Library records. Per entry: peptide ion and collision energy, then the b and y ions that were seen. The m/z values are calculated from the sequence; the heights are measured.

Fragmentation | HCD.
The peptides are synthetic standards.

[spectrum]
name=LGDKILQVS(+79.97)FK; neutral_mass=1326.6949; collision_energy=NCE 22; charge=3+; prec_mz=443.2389
147.113 0.020 y1
171.113 0.080 b2
280.628 0.010 y4^2
294.181 0.050 y2
320.705 0.040 b6^2
344.657 0.020 y5^2
384.734 0.030 b7^2
414.235 0.080 b4
461.180 0.080 y3
521.788 0.060 y8^2
527.319 0.130 b5
560.248 0.070 y4
579.302 0.150 y9^2
607.813 1.000 y10^2
640.403 0.060 b6
688.307 0.050 y5
768.461 0.040 b7
801.391 0.080 y6
914.475 0.040 y7

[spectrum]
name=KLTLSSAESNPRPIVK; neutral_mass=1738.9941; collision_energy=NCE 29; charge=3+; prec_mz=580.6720
147.113 0.200 y1
242.186 0.110 b2
246.181 0.070 y2
343.234 0.040 b3
355.240 0.030 y6^2
412.261 0.020 y7^2
455.777 0.120 y8^2
456.318 0.090 y4
516.272 0.020 b10^2
555.817 0.050 y10^2
599.333 0.160 y11^2
630.382 0.020 b6
642.849 0.490 y12^2
691.375 0.020 b13^2
699.391 0.250 y13^2
701.419 0.040 b7
709.472 0.200 y6
747.917 0.230 b14^2
749.915 1.000 y14^2
797.452 0.390 b15^2
806.457 0.510 y15^2
823.515 0.050 y7
830.462 0.040 b8
910.547 0.100 y8
1031.537 0.020 b10
1039.589 0.070 y9
1110.627 0.050 y10
1197.659 0.060 y11
1284.691 0.110 y12

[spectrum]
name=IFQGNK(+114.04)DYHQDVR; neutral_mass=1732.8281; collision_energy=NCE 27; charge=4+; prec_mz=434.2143
175.119 0.080 y1
259.140 0.020 y4^2
261.160 0.080 b2
274.187 1.000 y2
327.670 0.160 y5^2
389.214 0.120 y3
409.201 0.460 y6^2
430.206 0.070 y9^3
449.213 0.040 y10^3
466.715 0.170 y7^2
491.899 0.080 y11^3
517.273 0.310 y4
540.922 0.300 y12^3
587.784 0.130 y8^2
644.805 0.240 y9^2
654.332 0.120 y5
673.318 0.900 y10^2
737.345 0.060 y11^2
817.395 0.050 y6
932.422 0.060 y7

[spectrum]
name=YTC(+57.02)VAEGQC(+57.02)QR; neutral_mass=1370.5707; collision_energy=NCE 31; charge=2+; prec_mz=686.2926
175.119 0.070 y1
265.118 0.120 b2
425.149 0.170 b3
463.208 0.080 y3
524.217 0.040 b4
554.237 0.050 y9^2
591.267 0.040 y4
595.254 0.030 b5
648.288 0.470 y5
777.331 0.430 y6
848.368 1.000 y7
947.436 0.340 y8
1107.467 0.270 y9
1208.515 0.030 y10

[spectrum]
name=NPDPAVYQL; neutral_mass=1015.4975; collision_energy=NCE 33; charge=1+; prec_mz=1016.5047
212.103 0.980 b2
260.160 0.180 y2
327.130 0.570 b3
423.224 0.210 y3
424.183 0.270 b4
495.220 1.000 b5
522.292 0.060 y4
594.288 0.760 b6
690.382 0.700 y6
757.352 0.250 b7
885.410 0.140 b8
902.462 0.070 y8

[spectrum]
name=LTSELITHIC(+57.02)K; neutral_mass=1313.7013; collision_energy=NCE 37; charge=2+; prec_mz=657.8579
147.113 0.500 y1
215.139 1.000 b2
307.143 0.540 y2
420.228 0.350 y3
431.214 0.210 b4
544.298 0.060 b5
557.286 0.420 y4
601.316 0.070 y10^2
658.334 0.670 y5
771.418 0.370 y6
884.502 0.270 y7
895.488 0.090 b8
1013.545 0.060 y8
1100.577 0.720 y9
1201.625 0.120 y10

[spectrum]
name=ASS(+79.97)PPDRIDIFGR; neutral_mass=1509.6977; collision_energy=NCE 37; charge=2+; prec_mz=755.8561
175.119 0.220 y1
232.140 0.030 y2
379.209 0.030 y3
438.756 0.220 y7^2
492.293 0.320 y4
544.796 0.020 y9^2
593.322 1.000 y10^2
607.320 0.040 y5
720.404 0.060 y6
1185.637 0.030 y10